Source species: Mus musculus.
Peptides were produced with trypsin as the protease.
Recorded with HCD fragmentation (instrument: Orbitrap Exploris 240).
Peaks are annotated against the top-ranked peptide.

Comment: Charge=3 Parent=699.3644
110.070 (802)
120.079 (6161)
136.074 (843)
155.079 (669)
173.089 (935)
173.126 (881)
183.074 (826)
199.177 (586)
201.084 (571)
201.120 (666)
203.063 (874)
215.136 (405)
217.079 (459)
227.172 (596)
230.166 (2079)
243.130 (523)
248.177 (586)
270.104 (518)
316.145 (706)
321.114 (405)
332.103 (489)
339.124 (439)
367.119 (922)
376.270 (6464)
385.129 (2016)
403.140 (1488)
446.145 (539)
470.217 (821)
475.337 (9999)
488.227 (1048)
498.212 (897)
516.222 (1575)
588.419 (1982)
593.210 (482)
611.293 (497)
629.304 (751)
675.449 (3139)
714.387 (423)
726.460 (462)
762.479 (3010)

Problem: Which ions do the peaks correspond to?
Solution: {"y1 +K(tmt)": 376.27, "y2 +V": 475.34, "y3 +I": 588.42, "y4 +S": 675.45, "y5 +S": 762.48, "b2 +EA": 201.08, "b4 +SD": 403.14, "b5 +I": 516.22, "b6 +I": 629.30, "b2-H2O": 183.07, "b3-H2O": 270.10, "b4-H2O": 385.13, "b5-H2O": 498.21, "b6-H2O": 611.29, "a2": 173.09, "a5": 488.23, "int(SI-CO)": 173.13, "int(II-CO)": 199.18, "int(SI)": 201.12, "int(SD)": 203.06, "int(LT)": 215.14, "int(TD)": 217.08, "int(II)": 227.17, "int(SDI)": 316.15, "int(TDD)": 332.10, "int(TDDN)": 446.15, "F immonium": 120.08, "intact tag": 230.17}

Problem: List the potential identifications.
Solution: {"EASDIILTDDNFSSIVK(tmt)": "99%"}

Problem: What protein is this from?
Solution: Plasma membrane calcium-transporting ATPase 2 (Atp2b2, Q9R0K7), residues 802 to 818.

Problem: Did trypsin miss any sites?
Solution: No missed cleavages.